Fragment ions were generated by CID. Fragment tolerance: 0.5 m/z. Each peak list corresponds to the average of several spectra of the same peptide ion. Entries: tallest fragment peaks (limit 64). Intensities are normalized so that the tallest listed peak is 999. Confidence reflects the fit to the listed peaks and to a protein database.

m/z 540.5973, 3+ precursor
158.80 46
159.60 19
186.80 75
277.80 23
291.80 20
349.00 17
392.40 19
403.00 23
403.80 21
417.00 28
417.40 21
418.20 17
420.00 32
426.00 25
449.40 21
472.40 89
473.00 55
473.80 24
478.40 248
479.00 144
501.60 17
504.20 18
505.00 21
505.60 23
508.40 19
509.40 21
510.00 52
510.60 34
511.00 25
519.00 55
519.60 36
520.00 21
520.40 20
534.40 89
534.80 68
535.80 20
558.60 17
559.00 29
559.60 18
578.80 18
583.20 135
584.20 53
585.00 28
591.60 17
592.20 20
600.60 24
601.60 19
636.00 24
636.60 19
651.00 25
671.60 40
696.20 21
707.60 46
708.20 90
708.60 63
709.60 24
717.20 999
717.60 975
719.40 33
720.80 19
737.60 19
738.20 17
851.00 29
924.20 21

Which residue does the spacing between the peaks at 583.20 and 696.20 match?
Observed 113.00, residue mass 113.08, matched to leucine or isoleucine (L/I).

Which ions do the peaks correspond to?
- y4, 420.00
- y5 +Y, 583.20
- y6 +L, 696.20
- y13++, 717.20
- b2 +SV, 186.80
- b6, 651.00
- b9 +ADS, 924.20
- b11++ +LY, 600.60
- b13++ +AA, 671.60
- y4-NH3, 403.00
- y13-H2O++, 708.20
- precursor-H2O+++, 534.40
- y5 13C, 584.20

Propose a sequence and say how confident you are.
SVPGYFADSLYAAMK - high, 99%

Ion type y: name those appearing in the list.
y4, y5, y6 and y13.

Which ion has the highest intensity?
At m/z 717.20 the ion is y13++, which denotes the last 13 residues (PGYFADSLYAAMK), charge 2+.

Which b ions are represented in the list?
b2, b6, b9, b11 and b13.

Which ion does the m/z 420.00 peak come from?
At m/z 420.00: y4, corresponding to the last 4 residues (AAMK), charge 1+.